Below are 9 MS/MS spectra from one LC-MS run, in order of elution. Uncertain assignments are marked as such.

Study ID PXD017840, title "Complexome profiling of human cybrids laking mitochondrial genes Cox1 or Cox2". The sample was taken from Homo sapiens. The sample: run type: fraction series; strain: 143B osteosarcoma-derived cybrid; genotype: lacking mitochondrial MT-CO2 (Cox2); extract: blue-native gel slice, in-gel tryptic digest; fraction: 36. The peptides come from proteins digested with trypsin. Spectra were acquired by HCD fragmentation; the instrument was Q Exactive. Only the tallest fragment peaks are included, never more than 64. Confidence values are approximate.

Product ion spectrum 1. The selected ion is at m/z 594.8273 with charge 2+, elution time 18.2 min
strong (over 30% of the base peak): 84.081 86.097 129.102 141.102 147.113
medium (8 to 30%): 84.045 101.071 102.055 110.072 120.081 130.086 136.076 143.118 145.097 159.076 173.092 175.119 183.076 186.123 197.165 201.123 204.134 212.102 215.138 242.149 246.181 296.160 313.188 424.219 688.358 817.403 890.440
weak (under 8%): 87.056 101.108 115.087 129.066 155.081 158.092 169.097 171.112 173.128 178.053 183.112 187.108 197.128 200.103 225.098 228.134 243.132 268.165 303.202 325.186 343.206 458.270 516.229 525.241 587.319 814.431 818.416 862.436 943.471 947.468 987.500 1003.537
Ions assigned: 84.045 = Imm-E-H2O | 84.081 = Imm-K-NH3 | 86.097 = Imm-L/I | 101.108 = Imm-K | 102.055 = Imm-E | 129.102 = y1-H2O | 130.086 = y1-NH3 | 147.113 = y1 | 246.181 = y2 | 814.431 = b7 | 890.440 = y8 | 943.471 = b8 | 1003.537 = y9
Match: K(+57.02)LEADSLEVK (confidence 50%); or (+57.02)-KLEADSLEVK (confidence 20%)
The fragments leave the site open.

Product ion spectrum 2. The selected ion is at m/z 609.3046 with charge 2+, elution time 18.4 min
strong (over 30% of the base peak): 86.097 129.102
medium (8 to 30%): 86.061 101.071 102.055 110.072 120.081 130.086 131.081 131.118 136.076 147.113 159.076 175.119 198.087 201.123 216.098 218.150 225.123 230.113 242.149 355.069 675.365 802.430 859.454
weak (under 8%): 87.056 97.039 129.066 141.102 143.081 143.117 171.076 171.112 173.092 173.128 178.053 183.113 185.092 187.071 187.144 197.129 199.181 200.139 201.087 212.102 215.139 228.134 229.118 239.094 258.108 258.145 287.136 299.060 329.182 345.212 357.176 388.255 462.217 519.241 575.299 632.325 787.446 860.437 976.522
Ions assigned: 86.097 = Imm-L/I | 102.055 = Imm-E | 129.102 = y1-H2O | 130.086 = y1-NH3 | 131.081 = a2 | 147.113 = y1 | 159.076 = b2 | 200.139 = y2-H2O | 201.123 = y2-NH3 | 212.102 = b3-H2O | 218.150 = y2 | 228.134 = int(GAV) | 230.113 = b3 | 258.108 = int(GAE) | 329.182 = y3-H2O | 357.176 = int(EGAV) | 519.241 = y4 | 632.325 = y5 | 802.430 = y7 | 859.454 = y8
Match: TGAEGAVLD(+57.02)EAK (confidence 55%); or (+57.02)-TGAEGAVLDEAK (confidence 10%)
The fragments leave the site open.

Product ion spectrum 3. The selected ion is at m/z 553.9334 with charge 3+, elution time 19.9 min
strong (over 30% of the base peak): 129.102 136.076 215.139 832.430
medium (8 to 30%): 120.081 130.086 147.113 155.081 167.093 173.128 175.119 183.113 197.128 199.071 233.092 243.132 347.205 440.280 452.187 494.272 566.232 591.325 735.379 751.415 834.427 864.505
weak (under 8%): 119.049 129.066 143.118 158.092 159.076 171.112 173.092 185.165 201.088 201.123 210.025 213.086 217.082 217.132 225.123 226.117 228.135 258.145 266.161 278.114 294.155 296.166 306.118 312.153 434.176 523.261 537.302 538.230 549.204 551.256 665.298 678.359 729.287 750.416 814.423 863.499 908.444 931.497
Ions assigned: 120.081 = Imm-F | 136.076 = Imm-Y | 155.081 = int(PG) | 158.092 = y1-NH3 | 173.092 = int(TA) | 175.119 = y1 | 197.128 = int(VP) | 266.161 = int(H(+57.02)V-CO) | 278.114 = b2 | 294.155 = int(H(+57.02)V) | 296.166 = y5++ | 347.205 = y3 | 434.176 = int(EQH(+57.02)-H2O) | 452.187 = int(EQH(+57.02)) | 494.272 = y4 | 551.256 = int(EQH(+57.02)V) | 566.232 = int(NEQH(+57.02)) | 591.325 = y5 | 678.359 = y6 | 729.287 = b5 | 735.379 = y7 | 814.423 = y8-H2O | 832.430 = y8 | 931.497 = y9
Match: YNEQH(+57.02)VPGSPFTAR (confidence 30%); or (+57.02)-YNEQHVPGSPFTAR (confidence 25%); or YNE(+57.02)QHVPGSPFTAR (confidence 15%)
The fragments leave the site open.

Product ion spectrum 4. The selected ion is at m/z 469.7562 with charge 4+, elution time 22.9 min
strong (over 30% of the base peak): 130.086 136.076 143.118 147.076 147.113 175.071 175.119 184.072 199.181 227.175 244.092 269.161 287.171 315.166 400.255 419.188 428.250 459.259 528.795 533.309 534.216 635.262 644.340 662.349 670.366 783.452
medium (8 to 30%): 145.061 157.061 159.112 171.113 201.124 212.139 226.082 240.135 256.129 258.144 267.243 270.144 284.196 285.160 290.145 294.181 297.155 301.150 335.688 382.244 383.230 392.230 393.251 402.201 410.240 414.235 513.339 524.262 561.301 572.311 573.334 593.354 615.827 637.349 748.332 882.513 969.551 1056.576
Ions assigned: 130.086 = y1-NH3 | 147.113 = y1 | 199.181 = a2 | 227.175 = b2 | 240.135 = int(LGS-H2O) | 258.144 = int(LGS) | 284.196 = b3 | 294.181 = y2 | 315.166 = int(LGSG) | 393.251 = y3 | 400.255 = a5 | 410.240 = b5-H2O | 428.250 = b5 | 1056.576 = y9-H2O
Match: ILGSGISSSSVLH(+57.02)GMVFK (confidence 20%); or (+57.02)-ILGSGISSSSVLHGMVFK (confidence 10%)
The fragments leave the site open.

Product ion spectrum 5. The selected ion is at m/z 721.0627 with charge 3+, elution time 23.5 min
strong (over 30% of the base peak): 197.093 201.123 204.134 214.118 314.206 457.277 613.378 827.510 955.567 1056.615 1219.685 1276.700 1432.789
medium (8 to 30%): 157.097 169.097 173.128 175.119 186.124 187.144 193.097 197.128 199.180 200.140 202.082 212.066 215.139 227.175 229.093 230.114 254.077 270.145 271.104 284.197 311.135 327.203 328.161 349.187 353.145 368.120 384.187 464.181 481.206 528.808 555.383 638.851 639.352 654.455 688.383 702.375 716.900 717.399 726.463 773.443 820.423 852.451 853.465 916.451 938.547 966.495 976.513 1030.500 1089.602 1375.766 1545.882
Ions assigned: 175.119 = y1 | 187.144 = a2 | 197.128 = b2-H2O | 215.139 = b2 | 314.206 = b3 | 639.352 = y11++ | 717.399 = y12++
Match: LTVDEAVRKGLVGPELH(+57.02)DR (confidence 10%); or LTVDEAVRKGLVGPELHD(+57.02)R (confidence 10%); or LTVDEAVRK(+57.02)GLVGPELHDR (confidence 10%); or LTVDEAVRKGLVGPE(+57.02)LHDR (confidence 5%)
The fragments leave the site open.

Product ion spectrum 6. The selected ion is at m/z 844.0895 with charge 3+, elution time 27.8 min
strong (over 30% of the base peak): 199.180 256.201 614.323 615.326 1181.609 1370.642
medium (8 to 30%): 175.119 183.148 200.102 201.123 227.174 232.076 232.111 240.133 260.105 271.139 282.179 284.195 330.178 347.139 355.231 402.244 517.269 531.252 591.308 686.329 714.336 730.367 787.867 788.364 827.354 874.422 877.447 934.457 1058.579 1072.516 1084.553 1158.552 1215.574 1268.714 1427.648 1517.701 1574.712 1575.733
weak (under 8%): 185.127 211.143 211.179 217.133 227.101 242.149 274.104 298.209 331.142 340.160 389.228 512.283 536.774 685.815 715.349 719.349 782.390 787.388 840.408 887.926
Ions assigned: 175.119 = y1 | 199.180 = a2 | 227.174 = b2 | 271.139 = int(AQA) | 298.209 = b3 | 331.142 = int(AC(+57.02)V) | 347.139 = int(C(+57.02)VS) | 402.244 = y3 | 517.269 = y4 | 714.336 = y12++ | 730.367 = y6 | 787.867 = y13++ | 788.364 = y13++ iso1 | 877.447 = y7 | 887.926 = y15++ | 1215.574 = y10 | 1427.648 = y12 | 1574.712 = y13
Match: LIAQAC(+57.02)VSIFPDSGH(+57.02)FNVDNIR (confidence 30%); or LIAQAC(+57.02)VSIFPD(+57.02)SGHFNVDNIR (confidence 5%)
The fragments leave the site open.

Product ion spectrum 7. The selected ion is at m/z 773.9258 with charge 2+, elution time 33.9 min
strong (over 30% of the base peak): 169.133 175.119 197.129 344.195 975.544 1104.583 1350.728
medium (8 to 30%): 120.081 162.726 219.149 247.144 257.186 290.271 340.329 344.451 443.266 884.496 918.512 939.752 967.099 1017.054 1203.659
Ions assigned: 120.081 = Imm-F | 169.133 = a2 | 175.119 = y1 | 197.129 = b2 | 219.149 = int(VF-CO) | 247.144 = int(VF) | 344.195 = b3 | 443.266 = b4 | 918.512 = y7 | 975.544 = y8 | 1104.583 = y9 | 1203.659 = y10 | 1350.728 = y11
Match: PVFVEGPFSLWLR (confidence 99%)
Theoretical neutral mass: 1545.8344 Da
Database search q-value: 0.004

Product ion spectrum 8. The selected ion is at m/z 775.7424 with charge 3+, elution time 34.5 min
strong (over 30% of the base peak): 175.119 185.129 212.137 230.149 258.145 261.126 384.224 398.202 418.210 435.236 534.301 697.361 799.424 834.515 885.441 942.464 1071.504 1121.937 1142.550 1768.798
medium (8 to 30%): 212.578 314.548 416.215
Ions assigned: 175.119 = y1 | 185.129 = int(AL) | 230.149 = a2 | 258.145 = b2 | 384.224 = int(LGNV) | 398.202 = b4-H2O | 416.215 = b4 | 418.210 = y3-NH3 | 435.236 = y3 | 534.301 = y4 | 697.361 = y5 | 799.424 = b8 | 885.441 = y7 | 942.464 = y8 | 1071.504 = y9 | 1142.550 = y10
Match: (+57.02)-SLSALGNVISALAEGSTYVPYR (confidence 65%)

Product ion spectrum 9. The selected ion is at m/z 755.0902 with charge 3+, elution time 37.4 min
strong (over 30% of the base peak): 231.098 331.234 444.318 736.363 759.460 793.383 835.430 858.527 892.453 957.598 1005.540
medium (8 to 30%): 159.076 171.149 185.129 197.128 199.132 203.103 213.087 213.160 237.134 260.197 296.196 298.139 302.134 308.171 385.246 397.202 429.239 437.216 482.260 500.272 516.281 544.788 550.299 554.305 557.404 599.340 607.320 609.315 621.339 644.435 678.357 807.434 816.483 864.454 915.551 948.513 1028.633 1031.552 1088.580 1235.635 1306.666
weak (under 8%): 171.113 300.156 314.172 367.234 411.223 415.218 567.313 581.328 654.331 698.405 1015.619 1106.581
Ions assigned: -
Match: none found